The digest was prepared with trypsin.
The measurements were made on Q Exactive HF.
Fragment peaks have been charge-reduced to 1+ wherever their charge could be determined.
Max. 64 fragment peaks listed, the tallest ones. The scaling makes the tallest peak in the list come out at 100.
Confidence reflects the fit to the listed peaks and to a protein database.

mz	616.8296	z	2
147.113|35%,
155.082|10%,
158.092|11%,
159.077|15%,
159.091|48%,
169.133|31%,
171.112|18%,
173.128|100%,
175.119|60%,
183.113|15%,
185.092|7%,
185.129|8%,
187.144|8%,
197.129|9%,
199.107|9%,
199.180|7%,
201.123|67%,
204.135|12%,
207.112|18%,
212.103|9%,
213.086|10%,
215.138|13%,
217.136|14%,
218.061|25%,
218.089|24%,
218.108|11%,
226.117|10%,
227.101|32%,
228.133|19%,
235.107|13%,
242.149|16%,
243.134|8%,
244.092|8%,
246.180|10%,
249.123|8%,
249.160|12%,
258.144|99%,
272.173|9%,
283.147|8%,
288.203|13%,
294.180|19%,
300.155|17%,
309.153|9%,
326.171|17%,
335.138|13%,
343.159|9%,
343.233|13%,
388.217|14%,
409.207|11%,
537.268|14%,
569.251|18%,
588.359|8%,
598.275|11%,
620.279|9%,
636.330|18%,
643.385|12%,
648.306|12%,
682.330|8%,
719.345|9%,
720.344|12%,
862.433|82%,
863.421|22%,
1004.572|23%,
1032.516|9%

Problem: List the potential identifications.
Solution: {"SIGIPEVQDFK": "99%"}

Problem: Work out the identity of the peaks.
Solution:
173.128: a2
258.144: b3
862.433: y7
201.123: b2
147.113: y1
294.180: y2
569.251: internal-PEVQD
636.330: y5
326.171: internal-PEV
183.113: b2-H2O
537.268: y4
409.207: y3
343.159: internal-VQD
1032.516: y9